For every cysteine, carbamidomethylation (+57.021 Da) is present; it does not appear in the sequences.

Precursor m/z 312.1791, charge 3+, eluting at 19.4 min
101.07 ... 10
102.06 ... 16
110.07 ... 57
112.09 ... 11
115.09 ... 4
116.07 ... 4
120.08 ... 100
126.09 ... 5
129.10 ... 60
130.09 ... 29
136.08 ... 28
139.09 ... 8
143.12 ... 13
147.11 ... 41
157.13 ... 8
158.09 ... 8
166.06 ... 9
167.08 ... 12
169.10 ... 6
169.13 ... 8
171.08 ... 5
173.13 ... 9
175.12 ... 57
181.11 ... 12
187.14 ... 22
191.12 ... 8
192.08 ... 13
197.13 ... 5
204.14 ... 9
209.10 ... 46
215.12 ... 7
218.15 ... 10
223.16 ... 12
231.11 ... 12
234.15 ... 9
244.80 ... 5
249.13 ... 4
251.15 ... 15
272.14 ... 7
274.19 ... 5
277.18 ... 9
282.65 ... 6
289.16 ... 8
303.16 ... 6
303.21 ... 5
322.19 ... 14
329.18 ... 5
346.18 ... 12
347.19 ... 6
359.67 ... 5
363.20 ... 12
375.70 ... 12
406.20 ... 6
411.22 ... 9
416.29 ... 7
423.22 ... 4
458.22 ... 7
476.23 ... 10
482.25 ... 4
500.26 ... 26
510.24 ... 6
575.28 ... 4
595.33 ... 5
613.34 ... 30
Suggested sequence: LAHLHTSR, 0.99
Modified residues: none | Monoisotopic mass: 933.5144 Da | Bonds covered: 6 of 7 | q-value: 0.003 | Termini: one end was not made by the enzyme | Stretches of unproven order: T6-S7
Labelled peaks: 175.12 = y1 | 110.07 = imm H | 613.34 = y5 | 500.26 = y4 | 322.19 = b3 | 363.20 = y3 | 375.70 = y6 2+ | 112.09 = imm R-NH3 | 411.22 = y7 2+ | 157.13 = a2 | 158.09 = y1-NH3 | 595.33 = y5-H2O | 482.25 = y4-H2O

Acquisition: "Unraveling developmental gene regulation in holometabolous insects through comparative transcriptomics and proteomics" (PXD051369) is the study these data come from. The analysed material came from Bombyx mori. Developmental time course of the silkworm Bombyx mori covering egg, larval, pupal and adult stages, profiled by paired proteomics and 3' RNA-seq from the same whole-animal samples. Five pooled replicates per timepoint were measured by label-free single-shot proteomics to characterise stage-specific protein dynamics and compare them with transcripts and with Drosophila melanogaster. Sample details: material: whole animal; time: pupa, day 3 post-pupation; stage: pupa. Proteolysis: trypsin. Data were collected with HCD fragmentation on Orbitrap Exploris 480.